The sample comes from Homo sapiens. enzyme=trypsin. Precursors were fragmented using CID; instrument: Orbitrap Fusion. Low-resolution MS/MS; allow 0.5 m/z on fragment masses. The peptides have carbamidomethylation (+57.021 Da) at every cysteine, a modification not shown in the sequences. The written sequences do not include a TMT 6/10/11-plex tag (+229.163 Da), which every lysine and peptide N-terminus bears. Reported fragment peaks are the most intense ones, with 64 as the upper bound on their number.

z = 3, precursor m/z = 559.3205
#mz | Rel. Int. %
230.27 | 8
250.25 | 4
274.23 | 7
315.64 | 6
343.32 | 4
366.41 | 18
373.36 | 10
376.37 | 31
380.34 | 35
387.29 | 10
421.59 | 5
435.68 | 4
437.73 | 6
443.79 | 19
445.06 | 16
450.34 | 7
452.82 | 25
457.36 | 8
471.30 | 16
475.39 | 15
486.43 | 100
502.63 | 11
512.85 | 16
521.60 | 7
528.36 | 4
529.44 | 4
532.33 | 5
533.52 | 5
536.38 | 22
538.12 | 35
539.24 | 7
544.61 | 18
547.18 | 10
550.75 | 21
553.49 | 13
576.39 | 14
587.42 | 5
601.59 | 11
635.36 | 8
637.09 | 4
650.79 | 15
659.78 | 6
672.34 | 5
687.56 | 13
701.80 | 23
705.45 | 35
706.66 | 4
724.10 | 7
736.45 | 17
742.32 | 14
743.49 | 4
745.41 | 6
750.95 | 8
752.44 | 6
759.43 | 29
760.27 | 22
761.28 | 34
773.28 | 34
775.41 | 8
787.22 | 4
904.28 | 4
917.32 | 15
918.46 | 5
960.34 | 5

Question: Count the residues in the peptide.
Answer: Residue count: 10.

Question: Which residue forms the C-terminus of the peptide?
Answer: Lysine, written K.

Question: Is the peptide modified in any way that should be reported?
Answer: Nope.

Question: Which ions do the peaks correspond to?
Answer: 376.37 = y1, 475.39 = y2, 576.39 = y3, 705.45 = y4, 343.32 = b1, 250.25 = b2²⁺, 759.43 = b4, 380.34 = b4²⁺, 486.43 = b6²⁺, 550.75 = b7²⁺, 601.59 = b8²⁺, 650.79 = b9²⁺, 457.36 = y2-H2O, 742.32 = b4-NH3, 471.30 = a2, 553.49 = prec-H2O³⁺, 743.49 = b4-NH3 iso1

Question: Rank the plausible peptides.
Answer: IRMEPDETVK
Confidence: 99%

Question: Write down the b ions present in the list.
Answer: b1, b2, b4, b6, b7, b8 and b9.

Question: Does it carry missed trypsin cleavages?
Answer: Missed cleavage count: 1; located after R2.